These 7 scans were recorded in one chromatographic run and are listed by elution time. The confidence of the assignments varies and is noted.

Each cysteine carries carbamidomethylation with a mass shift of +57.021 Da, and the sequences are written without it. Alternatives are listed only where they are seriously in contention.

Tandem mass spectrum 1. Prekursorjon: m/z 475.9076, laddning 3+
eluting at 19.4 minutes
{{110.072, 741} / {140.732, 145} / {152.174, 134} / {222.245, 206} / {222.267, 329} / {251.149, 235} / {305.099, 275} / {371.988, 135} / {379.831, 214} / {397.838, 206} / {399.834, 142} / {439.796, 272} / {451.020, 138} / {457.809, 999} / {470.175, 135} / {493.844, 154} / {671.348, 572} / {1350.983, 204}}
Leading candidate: LHGYFHGVNPER (confidence 60%)
Measured neutral mass: 1424.701 Da
Peak identities: 110.072: Imm-H | 251.149: b2 | 671.348: y6

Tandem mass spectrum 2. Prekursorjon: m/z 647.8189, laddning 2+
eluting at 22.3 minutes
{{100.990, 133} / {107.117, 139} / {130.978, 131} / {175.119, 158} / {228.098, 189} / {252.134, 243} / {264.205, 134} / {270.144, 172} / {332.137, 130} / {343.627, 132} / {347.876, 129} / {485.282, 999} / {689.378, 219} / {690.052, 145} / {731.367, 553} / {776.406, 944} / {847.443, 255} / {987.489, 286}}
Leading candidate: unidentified
Measured neutral mass: 1293.623 Da

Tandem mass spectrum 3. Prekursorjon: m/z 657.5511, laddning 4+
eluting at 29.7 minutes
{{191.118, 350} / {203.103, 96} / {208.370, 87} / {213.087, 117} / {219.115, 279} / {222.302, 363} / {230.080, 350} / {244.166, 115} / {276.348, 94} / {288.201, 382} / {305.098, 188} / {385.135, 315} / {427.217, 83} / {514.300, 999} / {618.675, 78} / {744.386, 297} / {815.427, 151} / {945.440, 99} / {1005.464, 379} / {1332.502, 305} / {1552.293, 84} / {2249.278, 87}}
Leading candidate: FAFVSSHTHNDNPGDDAATEPELR (confidence 60%)
Measured neutral mass: 2626.175 Da
Peak identities: 191.118: a2 | 219.115: b2 | 288.201: y2 | 385.135: internal PGDD | 514.300: y4 | 744.386: y6 | 815.427: y7

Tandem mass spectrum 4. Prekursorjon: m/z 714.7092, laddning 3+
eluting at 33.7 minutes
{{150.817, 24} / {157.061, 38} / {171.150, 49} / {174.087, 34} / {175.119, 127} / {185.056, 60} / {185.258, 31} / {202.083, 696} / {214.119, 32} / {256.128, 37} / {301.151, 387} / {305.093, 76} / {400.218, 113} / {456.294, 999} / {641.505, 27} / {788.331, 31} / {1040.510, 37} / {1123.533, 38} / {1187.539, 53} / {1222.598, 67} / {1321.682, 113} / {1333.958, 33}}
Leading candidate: unknown
Measured neutral mass: 2141.106 Da

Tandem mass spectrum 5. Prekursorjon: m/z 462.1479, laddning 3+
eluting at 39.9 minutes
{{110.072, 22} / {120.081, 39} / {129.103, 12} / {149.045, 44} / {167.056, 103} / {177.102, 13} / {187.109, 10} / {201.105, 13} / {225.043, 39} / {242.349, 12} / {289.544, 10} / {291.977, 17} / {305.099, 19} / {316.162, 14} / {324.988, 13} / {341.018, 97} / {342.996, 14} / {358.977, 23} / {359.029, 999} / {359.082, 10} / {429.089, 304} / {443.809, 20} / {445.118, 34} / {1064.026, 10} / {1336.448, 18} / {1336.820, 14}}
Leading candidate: no peptide assigned
Measured neutral mass: 1383.422 Da

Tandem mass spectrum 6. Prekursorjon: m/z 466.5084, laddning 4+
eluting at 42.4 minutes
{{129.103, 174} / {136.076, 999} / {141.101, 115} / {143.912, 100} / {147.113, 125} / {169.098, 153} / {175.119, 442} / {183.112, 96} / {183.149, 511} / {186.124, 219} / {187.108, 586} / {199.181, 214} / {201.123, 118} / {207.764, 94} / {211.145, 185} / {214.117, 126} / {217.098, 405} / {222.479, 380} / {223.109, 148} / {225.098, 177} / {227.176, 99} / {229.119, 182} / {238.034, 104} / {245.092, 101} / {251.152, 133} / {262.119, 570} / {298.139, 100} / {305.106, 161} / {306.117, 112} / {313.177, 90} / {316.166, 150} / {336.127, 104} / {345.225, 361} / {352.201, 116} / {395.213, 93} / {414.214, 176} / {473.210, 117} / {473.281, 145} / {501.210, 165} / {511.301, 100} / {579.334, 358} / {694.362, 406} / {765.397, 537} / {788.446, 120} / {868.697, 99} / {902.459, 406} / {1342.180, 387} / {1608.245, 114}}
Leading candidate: unidentified
Measured neutral mass: 1862.004 Da

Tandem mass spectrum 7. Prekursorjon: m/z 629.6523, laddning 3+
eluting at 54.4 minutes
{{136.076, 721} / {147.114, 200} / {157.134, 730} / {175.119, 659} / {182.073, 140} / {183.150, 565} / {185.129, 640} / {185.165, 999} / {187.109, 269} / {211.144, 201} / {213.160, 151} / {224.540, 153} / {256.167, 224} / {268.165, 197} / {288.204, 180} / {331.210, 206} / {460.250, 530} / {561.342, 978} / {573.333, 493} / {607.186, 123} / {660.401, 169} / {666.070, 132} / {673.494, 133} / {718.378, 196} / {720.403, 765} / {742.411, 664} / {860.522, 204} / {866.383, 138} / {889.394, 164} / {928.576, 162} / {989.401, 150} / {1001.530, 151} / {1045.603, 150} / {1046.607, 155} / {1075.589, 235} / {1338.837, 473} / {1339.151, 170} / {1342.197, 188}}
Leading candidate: unidentified
Measured neutral mass: 1885.935 Da

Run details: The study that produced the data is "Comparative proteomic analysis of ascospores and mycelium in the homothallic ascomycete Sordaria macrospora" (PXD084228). The sample analysed here came from Sordaria macrospora. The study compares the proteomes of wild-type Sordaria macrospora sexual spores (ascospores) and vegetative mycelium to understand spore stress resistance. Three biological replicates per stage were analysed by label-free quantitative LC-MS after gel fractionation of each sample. Conditions of this sample: genotype: wild type; medium: SWG medium. Protease: trypsin. The peptide ions were fragmented by HCD; the mass spectrometer was Q Exactive HF.